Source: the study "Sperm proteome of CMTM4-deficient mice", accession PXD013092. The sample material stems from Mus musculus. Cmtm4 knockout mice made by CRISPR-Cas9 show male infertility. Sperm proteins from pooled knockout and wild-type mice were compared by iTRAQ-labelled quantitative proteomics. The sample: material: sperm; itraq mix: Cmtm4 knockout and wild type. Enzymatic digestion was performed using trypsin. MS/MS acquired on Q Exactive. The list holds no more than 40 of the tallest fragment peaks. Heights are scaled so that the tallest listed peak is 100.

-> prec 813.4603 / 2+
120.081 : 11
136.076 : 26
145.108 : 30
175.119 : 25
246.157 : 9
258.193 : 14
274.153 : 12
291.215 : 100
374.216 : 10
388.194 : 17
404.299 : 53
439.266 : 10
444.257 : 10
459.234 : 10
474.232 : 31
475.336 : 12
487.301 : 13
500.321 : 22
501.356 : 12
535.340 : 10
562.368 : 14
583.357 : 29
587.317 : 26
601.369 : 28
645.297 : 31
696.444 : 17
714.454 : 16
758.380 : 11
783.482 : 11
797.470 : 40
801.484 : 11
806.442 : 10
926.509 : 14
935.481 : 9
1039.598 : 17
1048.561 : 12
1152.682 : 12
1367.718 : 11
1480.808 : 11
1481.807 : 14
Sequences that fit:
1. [iTRAQ4plex]-EAELLEPLMPAIR, 90%
Mods: an iTRAQ 4-plex tag on the N-terminus
Formula: C70[13C]3H124N17[15N]O21S
Theoretical neutral mass: 1624.8980 Da
Precursor mass error: +4.9 ppm
Bond coverage: 5 of 12
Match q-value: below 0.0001
Taxon: Mus musculus
Measured neutral mass: 1624.906 Da
Fragment assignments: 175.119 is y1, 797.470 is y7, 1152.682 is y10, 274.153 is b1, 474.232 is b3, 587.317 is b4, 439.266 is y4-NH3, 246.157 is a1, 145.108 is tag ion